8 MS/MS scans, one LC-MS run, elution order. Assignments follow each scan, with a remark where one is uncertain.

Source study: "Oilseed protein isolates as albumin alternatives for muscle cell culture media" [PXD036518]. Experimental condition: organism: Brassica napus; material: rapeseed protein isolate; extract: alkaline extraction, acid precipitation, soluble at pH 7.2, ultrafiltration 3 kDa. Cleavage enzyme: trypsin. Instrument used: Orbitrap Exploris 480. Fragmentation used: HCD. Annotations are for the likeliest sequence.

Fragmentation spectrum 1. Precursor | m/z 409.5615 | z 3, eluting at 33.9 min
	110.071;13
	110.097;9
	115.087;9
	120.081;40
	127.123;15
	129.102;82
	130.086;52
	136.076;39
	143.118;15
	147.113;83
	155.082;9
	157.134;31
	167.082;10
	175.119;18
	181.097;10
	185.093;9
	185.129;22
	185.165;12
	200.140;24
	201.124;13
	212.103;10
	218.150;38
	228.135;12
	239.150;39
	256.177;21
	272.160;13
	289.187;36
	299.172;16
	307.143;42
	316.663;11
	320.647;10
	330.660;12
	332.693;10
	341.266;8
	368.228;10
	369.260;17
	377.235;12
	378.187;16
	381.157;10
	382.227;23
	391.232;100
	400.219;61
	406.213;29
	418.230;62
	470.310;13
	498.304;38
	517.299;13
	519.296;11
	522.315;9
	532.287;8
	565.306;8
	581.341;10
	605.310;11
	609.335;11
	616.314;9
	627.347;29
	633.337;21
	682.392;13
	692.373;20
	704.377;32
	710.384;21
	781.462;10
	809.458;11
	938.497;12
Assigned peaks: 147.113 is y1, 218.150 is y2, 289.187 is y3, 418.230 is y4, 517.299 is y5, 256.177 is b2, 369.260 is b3, 498.304 is b4, 627.347 is b5, 710.384 is b6, 809.458 is b7, 938.497 is b8, 129.102 is y1-H2O, 130.086 is y1-NH3, 200.140 is y2-H2O, 201.124 is y2-NH3, 272.160 is y3-NH3, 400.219 is y4-H2O, 239.150 is b2-NH3, 120.081 is b2-NH3^2, 609.335 is b5-H2O, 692.373 is b6-H2O, 341.266 is a3, 470.310 is a4, 682.392 is a6, 781.462 is a7
Interpretation: VRLEET[Dehydrated]VEAAK (0.80); VRLEE[Dehydrated]TVEAAK (0.10)
The peaks do not settle the modification site.

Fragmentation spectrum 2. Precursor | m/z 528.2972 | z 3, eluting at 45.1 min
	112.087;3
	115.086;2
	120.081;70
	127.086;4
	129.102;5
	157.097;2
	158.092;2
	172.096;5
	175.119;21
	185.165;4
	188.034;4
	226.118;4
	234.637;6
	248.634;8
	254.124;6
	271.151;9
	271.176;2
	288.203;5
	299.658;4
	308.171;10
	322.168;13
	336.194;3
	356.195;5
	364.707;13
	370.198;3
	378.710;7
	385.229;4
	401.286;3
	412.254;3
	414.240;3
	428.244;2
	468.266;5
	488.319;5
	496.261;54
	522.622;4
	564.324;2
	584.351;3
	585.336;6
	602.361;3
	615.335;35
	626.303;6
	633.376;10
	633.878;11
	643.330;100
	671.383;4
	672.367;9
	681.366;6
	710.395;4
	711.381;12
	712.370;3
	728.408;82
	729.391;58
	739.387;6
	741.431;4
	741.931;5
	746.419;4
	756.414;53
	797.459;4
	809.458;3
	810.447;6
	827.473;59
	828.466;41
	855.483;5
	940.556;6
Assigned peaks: 175.119 is y1, 288.203 is y2, 401.286 is y3, 488.319 is y4, 602.361 is y5, 671.383 is y6, 336.194 is y6^2, 728.408 is y7, 364.707 is y7^2, 827.473 is y8, 414.240 is y8^2, 940.556 is y9, 271.151 is b2, 496.261 is b4, 248.634 is b4^2, 643.330 is b5, 322.168 is b5^2, 756.414 is b6, 378.710 is b6^2, 855.483 is b7, 428.244 is b7^2, 158.092 is y1-NH3, 271.176 is y2-NH3, 584.351 is y5-H2O, 585.336 is y5-NH3, 710.395 is y7-H2O, 711.381 is y7-NH3, 356.195 is y7-NH3^2, 809.458 is y8-H2O, 810.447 is y8-NH3, 254.124 is b2-NH3, 626.303 is b5-NH3, 739.387 is b6-NH3, 370.198 is b6-NH3^2, 468.266 is a4, 615.335 is a5, 522.622 is prec-NH3^3, 129.102 is internal VG-CO, 157.097 is internal VG, 226.118 is internal PQ, 112.087 is imm(R-NH3), 120.081 is imm(F)
Interpretation: NRPQFLVGS[Dehydrated]NSLLR (0.90)
PTMs: dehydration on S9
Bond coverage: 11 of 13
Order taken from the database: N1-R2, P3-Q4

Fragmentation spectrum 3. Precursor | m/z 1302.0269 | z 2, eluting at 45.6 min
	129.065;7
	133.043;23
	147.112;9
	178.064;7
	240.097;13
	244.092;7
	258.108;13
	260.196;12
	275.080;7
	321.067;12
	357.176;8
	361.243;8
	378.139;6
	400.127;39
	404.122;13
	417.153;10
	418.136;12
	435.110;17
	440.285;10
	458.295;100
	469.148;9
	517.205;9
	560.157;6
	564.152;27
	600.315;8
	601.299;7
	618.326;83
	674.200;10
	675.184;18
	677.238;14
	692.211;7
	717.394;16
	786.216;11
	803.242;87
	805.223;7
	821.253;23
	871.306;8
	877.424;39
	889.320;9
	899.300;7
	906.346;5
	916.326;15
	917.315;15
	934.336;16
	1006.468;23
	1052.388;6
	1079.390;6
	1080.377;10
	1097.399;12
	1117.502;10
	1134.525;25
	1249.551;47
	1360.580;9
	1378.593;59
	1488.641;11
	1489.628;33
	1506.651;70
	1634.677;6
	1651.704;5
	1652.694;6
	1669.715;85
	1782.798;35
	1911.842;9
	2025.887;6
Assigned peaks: 147.112 is y1, 260.196 is y2, 361.243 is y3, 458.295 is y4, 618.326 is y5, 717.394 is y6, 877.424 is y7, 1006.468 is y8, 1134.525 is y9, 1249.551 is y10, 1378.593 is y11, 1506.651 is y12, 1669.715 is y13, 1782.798 is y14, 1911.842 is y15, 2025.887 is y16, 258.108 is b2, 418.136 is b3, 692.211 is b5, 821.253 is b6, 934.336 is b7, 1097.399 is b8, 440.285 is y4-H2O, 600.315 is y5-H2O, 601.299 is y5-NH3, 1117.502 is y9-NH3, 1360.580 is y11-H2O, 1488.641 is y12-H2O, 1489.628 is y12-NH3, 1651.704 is y13-H2O, 1652.694 is y13-NH3, 240.097 is b2-H2O, 400.127 is b3-H2O, 560.157 is b4-H2O, 674.200 is b5-H2O, 675.184 is b5-NH3, 803.242 is b6-H2O, 916.326 is b7-H2O, 917.315 is b7-NH3, 1079.390 is b8-H2O, 1080.377 is b8-NH3, 906.346 is a7, 244.092 is internal NE, 275.080 is internal C[Carbamidomethyl]N, 321.067 is internal C[Carbamidomethyl]C[Carbamidomethyl], 357.176 is internal NEL, 404.122 is internal C[Carbamidomethyl]NE, 435.110 is internal C[Carbamidomethyl]C[Carbamidomethyl]N, 517.205 is internal C[Carbamidomethyl]NEL, 564.152 is internal C[Carbamidomethyl]C[Carbamidomethyl]NE, 133.043 is imm(C(cam))
Interpretation: EQC[Carbamidomethyl]C[Carbamidomethyl]NELYQEDQEC[Carbamidomethyl]VC[Carbamidomethyl]PTLK (0.75)

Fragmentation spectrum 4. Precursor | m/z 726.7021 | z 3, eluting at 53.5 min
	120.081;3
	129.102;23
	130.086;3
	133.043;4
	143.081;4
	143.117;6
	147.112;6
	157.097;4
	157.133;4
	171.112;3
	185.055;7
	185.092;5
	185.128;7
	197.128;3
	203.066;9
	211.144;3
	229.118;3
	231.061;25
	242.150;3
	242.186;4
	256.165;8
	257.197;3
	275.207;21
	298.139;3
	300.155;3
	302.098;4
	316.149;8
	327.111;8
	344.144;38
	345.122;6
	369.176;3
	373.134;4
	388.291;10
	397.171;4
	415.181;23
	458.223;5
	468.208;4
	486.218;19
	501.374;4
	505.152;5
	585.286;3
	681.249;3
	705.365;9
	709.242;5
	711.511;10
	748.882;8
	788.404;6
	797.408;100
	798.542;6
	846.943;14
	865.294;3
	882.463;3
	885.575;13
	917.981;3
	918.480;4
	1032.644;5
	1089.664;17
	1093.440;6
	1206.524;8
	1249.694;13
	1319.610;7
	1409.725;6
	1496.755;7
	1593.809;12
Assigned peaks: 147.112 is y1, 275.207 is y2, 388.291 is y3, 501.374 is y4, 711.511 is y6, 798.542 is y7, 885.575 is y8, 1032.644 is y9, 1089.664 is y10, 1249.694 is y11, 1409.725 is y12, 705.365 is y12^2, 1496.755 is y13, 748.882 is y13^2, 1593.809 is y14, 797.408 is y14^2, 846.943 is y15^2, 882.463 is y16^2, 917.981 is y17^2, 231.061 is b2, 344.144 is b3, 415.181 is b4, 486.218 is b5, 585.286 is b6, 129.102 is y1-H2O, 130.086 is y1-NH3, 257.197 is y2-H2O, 788.404 is y14-H2O^2, 397.171 is b4-H2O, 468.208 is b5-H2O, 203.066 is a2, 316.149 is a3, 458.223 is a5, 143.081 is internal AA, 143.117 is internal AV-CO, 157.097 is internal PS-CO, 157.133 is internal LA-CO, 171.112 is internal AV, 185.092 is internal PS, 185.128 is internal LA, 197.128 is internal VP, 211.144 is internal PL, 229.118 is internal DL, 242.150 is internal AAV, 242.186 is internal IK, 256.165 is internal LAA, 300.155 is internal DLA, 327.111 is internal PSC[Carbamidomethyl]-H2O, 345.122 is internal PSC[Carbamidomethyl], 505.152 is internal PSC[Carbamidomethyl]C[Carbamidomethyl], 709.242 is internal PSC[Carbamidomethyl]C[Carbamidomethyl]GF, 120.081 is imm(F), 133.043 is imm(C(cam)), 918.480 is y17^2 13C
Interpretation: DDLAAVPSC[Carbamidomethyl]C[Carbamidomethyl]GFSSPLLIKK (0.99)
PTMs: carbamidomethylation on C9 and carbamidomethylation on C10
Bond coverage: 17 of 19
Order taken from the database: P15-L16

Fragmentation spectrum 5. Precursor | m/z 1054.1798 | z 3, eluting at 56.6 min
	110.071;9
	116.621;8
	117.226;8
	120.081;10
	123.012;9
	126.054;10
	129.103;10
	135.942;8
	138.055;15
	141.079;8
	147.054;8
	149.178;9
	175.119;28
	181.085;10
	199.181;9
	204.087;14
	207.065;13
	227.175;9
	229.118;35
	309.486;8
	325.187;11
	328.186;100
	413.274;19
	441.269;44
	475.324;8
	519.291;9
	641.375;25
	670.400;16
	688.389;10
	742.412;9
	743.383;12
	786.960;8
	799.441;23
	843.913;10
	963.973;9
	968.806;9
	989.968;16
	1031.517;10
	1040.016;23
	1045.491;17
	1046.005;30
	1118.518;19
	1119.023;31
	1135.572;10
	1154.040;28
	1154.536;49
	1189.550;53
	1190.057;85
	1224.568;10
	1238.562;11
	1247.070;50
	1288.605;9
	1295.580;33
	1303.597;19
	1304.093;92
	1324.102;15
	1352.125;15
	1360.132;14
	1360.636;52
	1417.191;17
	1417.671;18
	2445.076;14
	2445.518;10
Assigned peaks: 175.119 is y1, 670.400 is y5, 799.441 is y6, 743.383 is y12^2, 843.913 is y14^2, 989.968 is y16^2, 1118.518 is y18^2, 1154.040 is y19^2, 1189.550 is y20^2, 1247.070 is y21^2, 1304.093 is y22^2, 1360.636 is y23^2, 1417.191 is y24^2, 229.118 is b2, 328.186 is b3, 441.269 is b4, 1045.491 is y17-NH3^2, 1238.562 is y21-NH3^2, 1295.580 is y22-NH3^2, 1352.125 is y23-NH3^2, 413.274 is a4, 199.181 is internal LI-CO, 227.175 is internal LI, 1119.023 is y18^2 13C, 1154.536 is y19^2 13C, 1190.057 is y20^2 13C
Interpretation: IDVLINN[Deamidated]AAEQYESNSIEEIDEPRLER (0.70); IDVLINNAAEQ[Deamidated]YESNSIEEIDEPRLER (0.20)
The peaks do not settle the modification site.

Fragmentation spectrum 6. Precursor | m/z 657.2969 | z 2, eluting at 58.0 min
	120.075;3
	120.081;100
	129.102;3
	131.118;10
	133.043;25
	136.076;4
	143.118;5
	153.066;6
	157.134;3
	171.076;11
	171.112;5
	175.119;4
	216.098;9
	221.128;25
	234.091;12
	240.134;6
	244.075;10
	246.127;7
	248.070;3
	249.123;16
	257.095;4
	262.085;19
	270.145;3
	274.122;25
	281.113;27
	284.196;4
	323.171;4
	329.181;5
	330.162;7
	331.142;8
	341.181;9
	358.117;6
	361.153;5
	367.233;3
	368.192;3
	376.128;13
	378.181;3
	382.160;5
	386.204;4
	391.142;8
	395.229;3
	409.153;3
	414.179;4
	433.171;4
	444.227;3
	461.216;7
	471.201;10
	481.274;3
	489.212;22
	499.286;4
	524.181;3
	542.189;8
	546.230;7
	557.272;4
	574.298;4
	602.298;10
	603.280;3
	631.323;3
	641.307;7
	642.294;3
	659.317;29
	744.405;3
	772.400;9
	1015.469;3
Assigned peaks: 281.113 is y2, 382.160 is y3, 542.189 is y4, 274.122 is b2, 361.153 is b3, 489.212 is b4, 602.298 is b5, 659.317 is b6, 772.400 is b7, 524.181 is y4-H2O, 471.201 is b4-H2O, 641.307 is b6-H2O, 642.294 is b6-NH3, 1015.469 is b9-H2O, 246.127 is a2, 461.216 is a4, 574.298 is a5, 631.323 is a6, 744.405 is a7, 143.118 is internal IG-CO, 171.112 is internal IG, 216.098 is internal SQ, 221.128 is internal TF-CO, 234.091 is internal C[Carbamidomethyl]T-CO, 244.075 is internal C[Carbamidomethyl]T-H2O, 248.070 is internal C[Carbamidomethyl]S, 249.123 is internal TF, 262.085 is internal C[Carbamidomethyl]T, 284.196 is internal IGL, 329.181 is internal SQI, 331.142 is internal GLC[Carbamidomethyl], 358.117 is internal C[Carbamidomethyl]SQ-H2O, 376.128 is internal C[Carbamidomethyl]SQ, 386.204 is internal SQIG, 391.142 is internal C[Carbamidomethyl]TF-H2O, 409.153 is internal C[Carbamidomethyl]TF, 444.227 is internal IGLC[Carbamidomethyl], 120.081 is imm(F), 133.043 is imm(C(cam))
Interpretation: IC[Carbamidomethyl]SQIGLC[Carbamidomethyl]TFD (0.99)
PTMs: carbamidomethylation on C2 and carbamidomethylation on C8
Bond coverage: 8 of 10
Order taken from the database: I1-C2, F10-D11

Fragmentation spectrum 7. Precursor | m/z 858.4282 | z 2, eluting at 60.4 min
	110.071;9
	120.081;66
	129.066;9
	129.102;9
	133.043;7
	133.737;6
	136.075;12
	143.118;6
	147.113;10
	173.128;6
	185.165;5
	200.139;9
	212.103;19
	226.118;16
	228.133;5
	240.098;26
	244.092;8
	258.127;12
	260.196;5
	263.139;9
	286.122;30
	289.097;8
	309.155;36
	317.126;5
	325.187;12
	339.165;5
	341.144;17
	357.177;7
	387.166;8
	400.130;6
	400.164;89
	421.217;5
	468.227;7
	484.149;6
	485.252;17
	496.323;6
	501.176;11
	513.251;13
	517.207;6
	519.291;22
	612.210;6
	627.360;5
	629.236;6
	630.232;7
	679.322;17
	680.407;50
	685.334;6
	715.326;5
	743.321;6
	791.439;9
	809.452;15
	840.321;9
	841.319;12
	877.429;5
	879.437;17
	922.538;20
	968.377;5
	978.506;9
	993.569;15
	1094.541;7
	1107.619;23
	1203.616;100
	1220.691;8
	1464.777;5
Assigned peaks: 147.113 is y1, 519.291 is y4, 679.322 is y5, 879.437 is y7, 978.506 is y8, 1203.616 is y10, 286.122 is b2, 400.164 is b3, 513.251 is b4, 129.102 is y1-H2O, 258.127 is a2, 485.252 is a4, 200.139 is internal NI-CO, 226.118 is internal PQ, 228.133 is internal NI, 325.187 is internal NIP, 685.334 is internal PQVSIC[Carbamidomethyl], 120.081 is imm(F), 133.043 is imm(C(cam))
Interpretation: [Delta:H(2)C(2)]-VC[Carbamidomethyl]NIPQVSIC[Carbamidomethyl]PFQK (0.90)
PTMs: an acetaldehyde adduct on the N-terminus, carbamidomethylation on C2 and carbamidomethylation on C10
Bond coverage: 8 of 13
Order taken from the database: V1-C2, P5-Q6, S8-I9, P11-Q13

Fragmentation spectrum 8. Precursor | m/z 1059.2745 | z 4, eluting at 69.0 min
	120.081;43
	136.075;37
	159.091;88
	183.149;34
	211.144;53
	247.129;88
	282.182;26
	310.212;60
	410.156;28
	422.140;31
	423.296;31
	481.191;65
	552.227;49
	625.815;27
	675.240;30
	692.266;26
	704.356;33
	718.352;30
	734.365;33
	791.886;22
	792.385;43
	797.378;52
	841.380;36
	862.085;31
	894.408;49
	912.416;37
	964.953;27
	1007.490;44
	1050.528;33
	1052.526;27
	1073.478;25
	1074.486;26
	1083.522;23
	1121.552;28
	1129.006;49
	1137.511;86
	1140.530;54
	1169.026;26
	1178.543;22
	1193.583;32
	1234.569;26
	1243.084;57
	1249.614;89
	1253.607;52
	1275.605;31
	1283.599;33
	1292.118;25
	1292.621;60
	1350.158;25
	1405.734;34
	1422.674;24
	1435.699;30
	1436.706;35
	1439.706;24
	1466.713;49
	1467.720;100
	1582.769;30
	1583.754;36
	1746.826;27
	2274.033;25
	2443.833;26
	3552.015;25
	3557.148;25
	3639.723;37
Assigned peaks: 247.129 is y2, 841.380 is y7, 912.416 is y8, 1140.530 is y10, 1253.607 is y11, 1439.706 is y13, 797.378 is b8, 1050.528 is b11, 1121.552 is b12, 1249.614 is b13, 1435.699 is b14, 718.352 is b14^2, 1582.769 is b15, 791.886 is b15^2, 1073.478 is b20^2, 2274.033 is b21, 1137.511 is b21^2, 1292.118 is b24^2, 894.408 is y8-H2O, 1007.490 is y9-H2O, 1422.674 is y13-NH3, 1129.006 is b21-NH3^2, 1283.599 is b24-NH3^2, 183.149 is internal PL-CO, 211.144 is internal PL, 310.212 is internal PLV, 423.296 is internal PLVI, 120.081 is imm(F), 136.075 is imm(Y), 159.091 is imm(W), 1292.621 is b24^2 13C, 1436.706 is b14 13C
Interpretation: TGDTIATHPGVAQWFYNDGNQPLVIVSVLDLASHQNQLD (0.90)
PTMs: none
Bond coverage: 15 of 38
Order taken from the database: T1-H8, P9-V11, Y16-N20, P22-V24, I25-V26, S27-V28, D30-L31, S33-Q37, L38-D39